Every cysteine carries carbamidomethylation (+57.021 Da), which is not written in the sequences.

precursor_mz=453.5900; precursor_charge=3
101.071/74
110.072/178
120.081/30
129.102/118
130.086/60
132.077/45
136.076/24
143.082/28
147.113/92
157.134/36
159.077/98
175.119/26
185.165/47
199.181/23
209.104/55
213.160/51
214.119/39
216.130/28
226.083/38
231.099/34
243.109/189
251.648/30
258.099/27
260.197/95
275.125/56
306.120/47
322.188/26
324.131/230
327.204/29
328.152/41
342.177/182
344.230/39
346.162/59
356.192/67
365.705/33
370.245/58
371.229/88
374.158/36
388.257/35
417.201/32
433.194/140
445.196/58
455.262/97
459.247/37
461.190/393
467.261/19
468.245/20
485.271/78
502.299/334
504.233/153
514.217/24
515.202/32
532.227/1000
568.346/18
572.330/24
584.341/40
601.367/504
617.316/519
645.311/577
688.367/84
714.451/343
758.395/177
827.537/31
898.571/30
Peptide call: DAHHAIIVNQLK, 99%
Monoisotopic mass: 1357.7466 Da; Error: +1.1 ppm; Protein: Valine--tRNA ligase (valS, A0A0B7H1N8); Neutral mass: 1357.748 Da; Residues whose order the peaks leave open: D1-H3
Identified fragments: b5 at 532.227; b6 at 645.311; a6 at 617.316; y5 at 601.367; b4 at 461.190; y6 at 714.451; y4 at 502.299; b3 at 324.131; internal NQ at 243.109; internal VNQ at 342.177; imm. H at 110.072; b7 at 758.395; a5 at 504.233; a4 at 433.194; y1-H2O at 129.102; a2 at 159.077; internal IVNQ at 455.262; y2 at 260.197; y1 at 147.113; y3-NH3 at 371.229; y4-NH3 at 485.271; imm. Q at 101.071; internal NQL at 356.192; y1-NH3 at 130.086; internal AHH at 346.162; y3-H2O at 370.245; internal HH at 275.125; internal AH at 209.104; internal IV at 213.160; internal IV-CO at 185.165; b3-H2O at 306.120; y5-NH3 at 584.341; internal VN at 214.119; internal HHAI at 459.247; y3 at 388.257; b4++ at 231.099; internal AHHA at 417.201; y7 at 827.537; y8 at 898.571; internal IVN at 327.204; internal HAI at 322.188; b5-H2O at 514.217

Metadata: Protein digestion was performed with trypsin. The mass spectrometer was Q Exactive.